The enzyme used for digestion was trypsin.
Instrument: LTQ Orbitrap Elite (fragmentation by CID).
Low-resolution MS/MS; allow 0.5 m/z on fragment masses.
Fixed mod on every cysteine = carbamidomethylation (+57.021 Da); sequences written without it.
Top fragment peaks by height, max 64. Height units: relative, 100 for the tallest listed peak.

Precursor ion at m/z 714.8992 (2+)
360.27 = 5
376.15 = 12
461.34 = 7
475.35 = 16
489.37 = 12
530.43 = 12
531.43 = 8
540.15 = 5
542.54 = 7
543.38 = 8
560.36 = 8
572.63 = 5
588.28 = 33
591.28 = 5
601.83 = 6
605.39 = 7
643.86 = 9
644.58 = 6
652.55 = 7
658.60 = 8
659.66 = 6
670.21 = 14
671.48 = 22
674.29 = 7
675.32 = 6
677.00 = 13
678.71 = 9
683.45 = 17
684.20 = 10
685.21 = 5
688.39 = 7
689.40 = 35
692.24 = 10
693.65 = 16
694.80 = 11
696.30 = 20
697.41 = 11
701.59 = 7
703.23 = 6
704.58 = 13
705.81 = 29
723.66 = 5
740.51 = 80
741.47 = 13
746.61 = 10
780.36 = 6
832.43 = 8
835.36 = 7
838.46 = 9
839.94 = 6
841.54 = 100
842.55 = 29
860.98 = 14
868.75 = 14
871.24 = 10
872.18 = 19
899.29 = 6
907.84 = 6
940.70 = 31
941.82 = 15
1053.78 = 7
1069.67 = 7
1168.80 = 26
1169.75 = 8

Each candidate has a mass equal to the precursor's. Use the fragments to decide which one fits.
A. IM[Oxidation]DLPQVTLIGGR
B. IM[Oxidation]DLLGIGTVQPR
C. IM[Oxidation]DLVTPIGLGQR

Chosen: C (IM[Oxidation]DLVTPIGLGQR).

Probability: 99%
Peak assignments: y3 at 360.27 | b3 at 376.15 | a4 at 461.34 | b4 at 489.37 | y5 at 530.43 | a5 at 560.36 | b5 at 588.28 | y12²⁺ at 658.60 | b6-H2O at 671.48 | b6 at 689.40 | parent-H2O²⁺ at 705.81 | y7 at 740.51 | y7 iso1 at 741.47 | y8 at 841.54 | y8 iso1 at 842.55 | y9 at 940.70 | y9 iso1 at 941.82 | y10 at 1053.78 | b10 at 1069.67 | y11 at 1168.80 | y11 iso1 at 1169.75